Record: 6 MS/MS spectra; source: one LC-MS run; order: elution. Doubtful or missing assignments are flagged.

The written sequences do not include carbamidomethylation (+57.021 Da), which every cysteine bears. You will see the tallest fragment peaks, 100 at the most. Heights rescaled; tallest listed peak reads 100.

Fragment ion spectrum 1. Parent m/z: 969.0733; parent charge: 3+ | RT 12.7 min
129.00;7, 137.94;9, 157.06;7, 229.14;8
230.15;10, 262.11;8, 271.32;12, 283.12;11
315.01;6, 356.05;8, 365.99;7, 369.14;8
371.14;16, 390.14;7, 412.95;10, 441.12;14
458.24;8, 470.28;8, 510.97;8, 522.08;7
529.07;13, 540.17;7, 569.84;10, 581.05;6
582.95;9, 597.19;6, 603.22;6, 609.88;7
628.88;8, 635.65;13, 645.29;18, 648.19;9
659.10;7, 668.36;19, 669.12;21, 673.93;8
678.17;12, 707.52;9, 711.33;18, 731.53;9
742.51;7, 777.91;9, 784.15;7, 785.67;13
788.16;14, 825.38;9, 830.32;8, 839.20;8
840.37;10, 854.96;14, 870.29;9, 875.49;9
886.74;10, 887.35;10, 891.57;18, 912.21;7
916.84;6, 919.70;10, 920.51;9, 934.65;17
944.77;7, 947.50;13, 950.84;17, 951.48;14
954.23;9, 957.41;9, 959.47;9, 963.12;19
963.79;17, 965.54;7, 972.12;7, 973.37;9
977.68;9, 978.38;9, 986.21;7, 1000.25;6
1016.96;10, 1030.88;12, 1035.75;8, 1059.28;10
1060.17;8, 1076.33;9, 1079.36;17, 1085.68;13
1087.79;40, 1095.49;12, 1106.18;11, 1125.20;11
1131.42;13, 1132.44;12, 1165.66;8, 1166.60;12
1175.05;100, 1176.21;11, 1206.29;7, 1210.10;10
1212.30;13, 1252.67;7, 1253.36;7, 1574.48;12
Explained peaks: 711.33 -> y_6; 934.65 -> y_15^2+; 978.38 -> y_16^2+; 1087.79 -> y_18^2+; 1131.42 -> y_19^2+; 1175.05 -> y_20^2+; 1253.36 -> y_22^2+; 854.96 -> y_23^3+; 229.14 -> b_3; 458.24 -> b_6; 788.16 -> b_10; 951.48 -> b_11; 157.06 -> y_1-18; 441.12 -> b_6-17; 540.17 -> b_7-17; 963.12 -> p-18^3+
Leading candidate: GGNDGGVSSGYSSNYRDNYEDSPSHQR (prob. 90%)
Calculated mass: 2904.1931 Da; Precursor error: +1.7 ppm; Measured neutral mass: 2904.198 Da

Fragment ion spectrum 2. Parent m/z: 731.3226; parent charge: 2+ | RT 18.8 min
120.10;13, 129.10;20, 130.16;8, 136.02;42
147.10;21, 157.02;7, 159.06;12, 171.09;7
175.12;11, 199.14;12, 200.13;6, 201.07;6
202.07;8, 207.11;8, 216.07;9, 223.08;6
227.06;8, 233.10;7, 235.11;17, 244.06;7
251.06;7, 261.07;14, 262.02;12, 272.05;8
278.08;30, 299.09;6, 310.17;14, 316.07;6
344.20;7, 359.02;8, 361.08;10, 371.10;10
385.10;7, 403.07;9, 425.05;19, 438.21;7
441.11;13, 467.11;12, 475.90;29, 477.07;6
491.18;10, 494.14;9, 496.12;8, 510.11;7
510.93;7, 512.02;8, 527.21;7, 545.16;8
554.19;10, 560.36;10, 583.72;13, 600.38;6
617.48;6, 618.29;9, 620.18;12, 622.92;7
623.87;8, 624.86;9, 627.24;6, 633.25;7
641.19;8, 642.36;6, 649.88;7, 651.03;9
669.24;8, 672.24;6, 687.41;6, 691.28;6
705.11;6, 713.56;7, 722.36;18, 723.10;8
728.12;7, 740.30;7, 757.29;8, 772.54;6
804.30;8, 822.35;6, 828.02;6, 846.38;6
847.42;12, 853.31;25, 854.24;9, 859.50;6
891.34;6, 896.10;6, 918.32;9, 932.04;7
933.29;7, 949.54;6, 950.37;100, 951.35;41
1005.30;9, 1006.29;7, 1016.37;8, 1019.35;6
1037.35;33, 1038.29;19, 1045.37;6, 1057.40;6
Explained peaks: 147.10 -> y_1; 310.17 -> y_2; 441.11 -> y_3; 554.19 -> y_4; 669.24 -> y_5; 853.31 -> y_7; 950.37 -> y_8; 475.90 -> y_8^2+; 1037.35 -> y_9; 278.08 -> b_2; 425.05 -> b_3; 512.02 -> b_4; 129.10 -> y_1-18; 1019.35 -> y_9-18; 261.07 -> b_2-17; 494.14 -> b_4-18; 722.36 -> p-18^2+; 854.24 -> y_7 M+1; 951.35 -> y_8 M+1; 1038.29 -> y_9 M+1
Leading candidate: YNM(ox)SPPSDLMYK (prob. 99%)
Calculated mass: 1460.6316 Da; Precursor error: -0.6 ppm; Measured neutral mass: 1460.631 Da

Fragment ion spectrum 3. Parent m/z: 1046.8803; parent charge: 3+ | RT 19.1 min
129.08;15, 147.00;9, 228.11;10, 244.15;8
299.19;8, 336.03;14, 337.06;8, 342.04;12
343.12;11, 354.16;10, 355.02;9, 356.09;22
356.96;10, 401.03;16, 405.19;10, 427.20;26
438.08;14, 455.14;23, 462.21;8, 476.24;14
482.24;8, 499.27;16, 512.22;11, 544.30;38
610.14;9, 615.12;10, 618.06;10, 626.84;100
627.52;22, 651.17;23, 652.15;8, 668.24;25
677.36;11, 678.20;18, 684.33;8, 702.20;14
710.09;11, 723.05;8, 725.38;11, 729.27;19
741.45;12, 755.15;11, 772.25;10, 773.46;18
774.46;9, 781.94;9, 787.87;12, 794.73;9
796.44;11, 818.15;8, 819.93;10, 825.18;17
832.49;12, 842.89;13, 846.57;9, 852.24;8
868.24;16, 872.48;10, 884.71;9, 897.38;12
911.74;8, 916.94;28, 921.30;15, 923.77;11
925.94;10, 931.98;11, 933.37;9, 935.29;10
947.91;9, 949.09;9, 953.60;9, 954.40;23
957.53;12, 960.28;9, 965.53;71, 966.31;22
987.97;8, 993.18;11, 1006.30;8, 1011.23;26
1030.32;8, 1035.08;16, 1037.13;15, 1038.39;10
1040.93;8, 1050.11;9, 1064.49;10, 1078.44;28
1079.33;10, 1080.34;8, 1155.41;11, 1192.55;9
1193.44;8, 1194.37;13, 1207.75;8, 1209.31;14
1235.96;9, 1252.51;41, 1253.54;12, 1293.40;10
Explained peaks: 147.00 -> y_1; 544.30 -> y_6; 729.27 -> y_9; 897.38 -> y_11; 954.40 -> y_12; 1155.41 -> y_15; 1252.51 -> y_16; 626.84 -> y_16^2+; 819.93 -> y_20^2+; 916.94 -> y_22^2+; 965.53 -> y_23^2+; 1207.75 -> y_27^2+; 1235.96 -> y_28^2+; 342.04 -> b_4; 455.14 -> b_5; 512.22 -> b_6; 668.24 -> b_8; 725.38 -> b_9; 842.89 -> b_18^2+; 1192.55 -> b_13-17; 427.20 -> a_5; 228.11 -> b_3 or y_2-18; 1064.49 -> b_23^2+ or b_12-17; 1193.44 -> b_13-17 M+1; 1253.54 -> y_16 M+1
Leading candidate: VAGNIGGVGNNQKPPPIATTPGSGGPAGGAPGSGVK (prob. 99%)
Calculated mass: 3137.6218 Da; Precursor error: -0.9 ppm; Measured neutral mass: 3137.619 Da

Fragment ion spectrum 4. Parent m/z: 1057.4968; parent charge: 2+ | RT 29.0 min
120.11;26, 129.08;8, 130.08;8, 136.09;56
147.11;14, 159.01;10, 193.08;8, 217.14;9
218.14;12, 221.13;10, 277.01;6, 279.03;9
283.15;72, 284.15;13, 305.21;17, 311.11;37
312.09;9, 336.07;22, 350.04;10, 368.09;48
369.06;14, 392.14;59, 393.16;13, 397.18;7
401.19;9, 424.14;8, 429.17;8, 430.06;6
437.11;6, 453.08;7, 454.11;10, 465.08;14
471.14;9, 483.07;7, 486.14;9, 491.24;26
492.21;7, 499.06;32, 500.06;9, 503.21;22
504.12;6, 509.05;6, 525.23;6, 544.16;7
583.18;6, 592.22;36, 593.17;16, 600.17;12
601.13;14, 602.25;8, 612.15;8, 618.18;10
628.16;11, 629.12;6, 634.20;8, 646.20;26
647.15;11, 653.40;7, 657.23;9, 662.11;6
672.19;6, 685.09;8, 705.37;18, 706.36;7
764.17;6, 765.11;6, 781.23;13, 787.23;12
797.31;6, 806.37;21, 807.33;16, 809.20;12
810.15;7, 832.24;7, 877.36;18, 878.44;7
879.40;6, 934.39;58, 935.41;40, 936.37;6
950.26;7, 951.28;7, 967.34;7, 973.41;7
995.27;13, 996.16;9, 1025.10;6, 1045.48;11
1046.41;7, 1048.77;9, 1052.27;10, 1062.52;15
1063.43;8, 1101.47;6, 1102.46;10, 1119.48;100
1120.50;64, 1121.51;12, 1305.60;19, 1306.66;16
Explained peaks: 147.11 -> y_1; 995.27 -> y_9; 1052.27 -> y_10; 336.07 -> b_3; 934.39 -> b_9; 1062.52 -> b_10; 1119.48 -> b_11; 129.08 -> y_1-18; 130.08 -> y_1-17; 1045.48 -> b_10-17; 1101.47 -> b_11-18; 1102.46 -> b_11-17; 221.13 -> a_2; 1048.77 -> p-18^2+; 935.41 -> b_9 M+1; 996.16 -> y_9 M+1; 1046.41 -> b_10-17 M+1; 1063.43 -> b_10 M+1; 1120.50 -> b_11 M+1
Leading candidate: (pyro)-QHSSAQLQAQGSSSSTDQRK (prob. 40%) or TDLTMSTAACPPSYDRVTK (prob. 15%)
Measured neutral mass: 2112.979 Da

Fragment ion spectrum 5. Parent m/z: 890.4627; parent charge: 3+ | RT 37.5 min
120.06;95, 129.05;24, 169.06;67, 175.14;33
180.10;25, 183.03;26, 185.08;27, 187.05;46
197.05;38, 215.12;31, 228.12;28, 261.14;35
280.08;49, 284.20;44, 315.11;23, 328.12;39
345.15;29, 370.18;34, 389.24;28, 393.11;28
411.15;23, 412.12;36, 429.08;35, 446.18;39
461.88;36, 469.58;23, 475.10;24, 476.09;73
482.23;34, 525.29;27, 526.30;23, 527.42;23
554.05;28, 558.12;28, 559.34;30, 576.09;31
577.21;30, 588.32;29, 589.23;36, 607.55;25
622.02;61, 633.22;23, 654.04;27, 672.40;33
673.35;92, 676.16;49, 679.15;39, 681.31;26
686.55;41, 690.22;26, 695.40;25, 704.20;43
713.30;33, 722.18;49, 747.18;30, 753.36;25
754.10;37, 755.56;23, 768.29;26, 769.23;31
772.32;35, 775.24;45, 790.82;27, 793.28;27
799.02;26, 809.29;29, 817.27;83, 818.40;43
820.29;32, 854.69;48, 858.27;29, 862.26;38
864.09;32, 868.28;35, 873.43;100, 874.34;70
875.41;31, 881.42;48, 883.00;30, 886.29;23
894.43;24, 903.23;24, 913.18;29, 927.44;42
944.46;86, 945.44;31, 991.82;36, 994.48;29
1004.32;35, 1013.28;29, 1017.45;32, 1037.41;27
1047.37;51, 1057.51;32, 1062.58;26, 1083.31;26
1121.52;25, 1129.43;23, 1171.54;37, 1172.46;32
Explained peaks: 175.14 -> y_1; 389.24 -> y_3; 446.18 -> y_4; 559.34 -> y_5; 673.35 -> y_6; 772.32 -> y_7; 873.43 -> y_8; 944.46 -> y_9; 1057.51 -> y_10; 1171.54 -> y_11; 686.55 -> y_13^2+; 261.14 -> b_2; 681.31 -> b_6; 809.29 -> b_7; 1037.41 -> b_9-17; 120.06 -> F immonium; 874.34 -> y_8 M+1; 945.44 -> y_9 M+1; 1172.46 -> y_11 M+1
Leading candidate: LM(ox)ATTFQNMFPSINLATVNIGTIR (prob. 95%)
Calculated mass: 2668.3717 Da; Precursor error: -2.0 ppm; Measured neutral mass: 2668.366 Da

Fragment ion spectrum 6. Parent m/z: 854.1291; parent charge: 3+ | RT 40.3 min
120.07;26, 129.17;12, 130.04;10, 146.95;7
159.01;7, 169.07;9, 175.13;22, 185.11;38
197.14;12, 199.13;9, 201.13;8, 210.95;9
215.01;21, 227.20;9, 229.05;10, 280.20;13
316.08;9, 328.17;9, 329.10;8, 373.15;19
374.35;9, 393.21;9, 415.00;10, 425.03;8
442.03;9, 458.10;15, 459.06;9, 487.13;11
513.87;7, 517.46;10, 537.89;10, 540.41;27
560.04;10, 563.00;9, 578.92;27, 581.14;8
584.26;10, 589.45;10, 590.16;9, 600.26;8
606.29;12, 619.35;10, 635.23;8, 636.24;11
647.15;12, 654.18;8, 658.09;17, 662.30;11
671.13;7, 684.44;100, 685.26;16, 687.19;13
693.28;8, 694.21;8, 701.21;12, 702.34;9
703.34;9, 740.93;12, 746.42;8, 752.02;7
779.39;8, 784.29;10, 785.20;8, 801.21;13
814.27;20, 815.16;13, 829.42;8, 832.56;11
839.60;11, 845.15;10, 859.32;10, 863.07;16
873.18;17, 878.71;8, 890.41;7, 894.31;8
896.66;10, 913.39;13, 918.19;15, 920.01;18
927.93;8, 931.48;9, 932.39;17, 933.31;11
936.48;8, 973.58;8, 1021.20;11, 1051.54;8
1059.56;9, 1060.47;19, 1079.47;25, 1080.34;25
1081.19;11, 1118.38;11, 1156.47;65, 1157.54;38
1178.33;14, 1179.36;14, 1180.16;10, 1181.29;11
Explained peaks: 146.95 -> y_1; 373.15 -> y_3; 487.13 -> y_4; 600.26 -> y_5; 687.19 -> y_6; 1059.56 -> y_9; 1156.47 -> y_10; 635.23 -> y_11^2+; 932.39 -> b_8; 1079.47 -> b_9; 540.41 -> b_9^2+; 215.01 -> a_2; 120.07 -> F immonium; 159.01 -> W immonium; 933.31 -> b_8 M+1; 1157.54 -> y_10 M+1
Leading candidate: ELFKADDLFVIIPSVWSLNPEK (prob. 99%)
Calculated mass: 2559.3625 Da; Precursor error: +1.2 ppm; Measured neutral mass: 2559.365 Da

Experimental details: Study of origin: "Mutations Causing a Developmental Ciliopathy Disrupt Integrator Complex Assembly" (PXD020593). Organisms in this study: Drosophila melanogaster and Homo sapiens. The sample: strain: S2. Protein cleavage by trypsin. The spectra were recorded on Orbitrap Fusion. Fragment masses are of low resolution, good to about 0.5 m/z.